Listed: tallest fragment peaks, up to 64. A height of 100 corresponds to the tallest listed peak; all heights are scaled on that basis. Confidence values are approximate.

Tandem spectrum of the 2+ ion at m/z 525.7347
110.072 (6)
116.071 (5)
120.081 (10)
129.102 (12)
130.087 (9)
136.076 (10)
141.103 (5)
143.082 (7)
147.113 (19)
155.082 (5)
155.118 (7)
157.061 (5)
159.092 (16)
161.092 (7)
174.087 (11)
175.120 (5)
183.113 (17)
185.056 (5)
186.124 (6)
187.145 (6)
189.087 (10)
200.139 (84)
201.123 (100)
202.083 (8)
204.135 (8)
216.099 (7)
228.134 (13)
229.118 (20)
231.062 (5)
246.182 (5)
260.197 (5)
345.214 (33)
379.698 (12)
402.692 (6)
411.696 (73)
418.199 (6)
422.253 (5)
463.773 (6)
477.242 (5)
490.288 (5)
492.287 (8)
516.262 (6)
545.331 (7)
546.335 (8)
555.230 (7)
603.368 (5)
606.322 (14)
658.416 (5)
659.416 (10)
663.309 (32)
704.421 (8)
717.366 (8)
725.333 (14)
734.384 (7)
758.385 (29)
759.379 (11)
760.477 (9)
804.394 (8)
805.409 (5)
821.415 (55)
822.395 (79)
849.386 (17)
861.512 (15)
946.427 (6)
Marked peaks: 663.309 = y6 | 147.113 = y1 | 849.386 = y7 | 159.092 = imm W | 129.102 = y1-H2O | 174.087 = a2 | 130.087 = y1-NH3 | 202.083 = b2 | 204.135 = y2 | 186.124 = y2-H2O | 477.242 = y4 | 185.056 = b2-NH3
Top hit: NSWGESWGK 0.90
Modified residues: none; Elemental formula: C47H63N13O15; Residues whose order the peaks leave open: N1-S2, G4-E5, S6-W7

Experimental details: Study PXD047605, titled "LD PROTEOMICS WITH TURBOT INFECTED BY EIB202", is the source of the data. Material from Scophthalmus maximus was analysed. Experimental condition: material: liver lipid droplets; time: 48 hours post-injection; treatment: PBS injection (control). Proteolysis: trypsin. Note that the data were acquired on Q Exactive HF with HCD fragmentation.